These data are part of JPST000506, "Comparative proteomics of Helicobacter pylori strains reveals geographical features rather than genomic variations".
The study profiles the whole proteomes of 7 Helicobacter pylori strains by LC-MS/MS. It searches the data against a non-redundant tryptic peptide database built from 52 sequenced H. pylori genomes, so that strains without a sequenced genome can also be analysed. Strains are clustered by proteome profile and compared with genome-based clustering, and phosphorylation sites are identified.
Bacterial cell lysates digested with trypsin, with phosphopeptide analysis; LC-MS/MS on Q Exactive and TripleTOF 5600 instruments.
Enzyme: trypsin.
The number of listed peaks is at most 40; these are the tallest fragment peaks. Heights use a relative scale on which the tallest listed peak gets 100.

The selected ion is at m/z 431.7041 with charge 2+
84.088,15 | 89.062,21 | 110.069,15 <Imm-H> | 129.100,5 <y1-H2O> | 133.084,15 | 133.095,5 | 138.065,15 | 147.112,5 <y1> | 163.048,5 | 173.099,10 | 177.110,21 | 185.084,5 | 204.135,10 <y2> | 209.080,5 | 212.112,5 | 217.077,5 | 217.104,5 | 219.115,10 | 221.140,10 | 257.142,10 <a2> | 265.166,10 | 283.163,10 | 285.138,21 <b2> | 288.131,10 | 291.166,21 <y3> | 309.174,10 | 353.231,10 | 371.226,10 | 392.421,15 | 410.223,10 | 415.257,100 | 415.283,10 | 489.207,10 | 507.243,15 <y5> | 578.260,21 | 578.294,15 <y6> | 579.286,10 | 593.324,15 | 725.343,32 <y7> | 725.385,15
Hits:
1) HFASESGK 99%
Modifications: none; Molecular formula: C37H55N11O13; Theoretical neutral mass: 861.3981 Da; Share of listed intensity explained: 26%